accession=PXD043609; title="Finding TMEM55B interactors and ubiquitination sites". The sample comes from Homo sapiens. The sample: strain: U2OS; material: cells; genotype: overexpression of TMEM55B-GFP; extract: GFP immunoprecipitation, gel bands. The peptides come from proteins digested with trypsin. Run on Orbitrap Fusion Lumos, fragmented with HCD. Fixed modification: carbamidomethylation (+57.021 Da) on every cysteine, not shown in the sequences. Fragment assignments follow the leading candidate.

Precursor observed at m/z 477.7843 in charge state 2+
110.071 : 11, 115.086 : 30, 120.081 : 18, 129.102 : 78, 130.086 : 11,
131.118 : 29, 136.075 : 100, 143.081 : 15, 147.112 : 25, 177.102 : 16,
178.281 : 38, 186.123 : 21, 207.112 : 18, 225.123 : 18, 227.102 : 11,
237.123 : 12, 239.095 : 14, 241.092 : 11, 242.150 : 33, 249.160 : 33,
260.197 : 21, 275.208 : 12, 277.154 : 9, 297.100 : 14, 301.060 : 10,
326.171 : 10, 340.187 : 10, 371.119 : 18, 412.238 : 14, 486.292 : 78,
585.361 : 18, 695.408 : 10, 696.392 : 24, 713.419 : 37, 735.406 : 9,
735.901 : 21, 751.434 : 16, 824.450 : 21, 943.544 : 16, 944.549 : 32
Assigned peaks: 147.11 y1; 260.20 y2; 486.29 y4; 585.36 y5; 713.42 y6; 242.15 b2; 129.10 y1-H2O; 130.09 y1-NH3; 695.41 y6-H2O; 696.39 y6-NH3; 824.45 y7-NH3; 412.24 y7-H2O++; 225.12 b2-NH3; 326.17 int. VPE; 340.19 int. PEL
Top candidate: LQQVPELK [0.99]
Mods: none; Mass error: -0.6 ppm; Bonds covered: 5 of 7; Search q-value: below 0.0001; Protein: TBC1 domain family member 17 (TBC1D17, Q9HA65)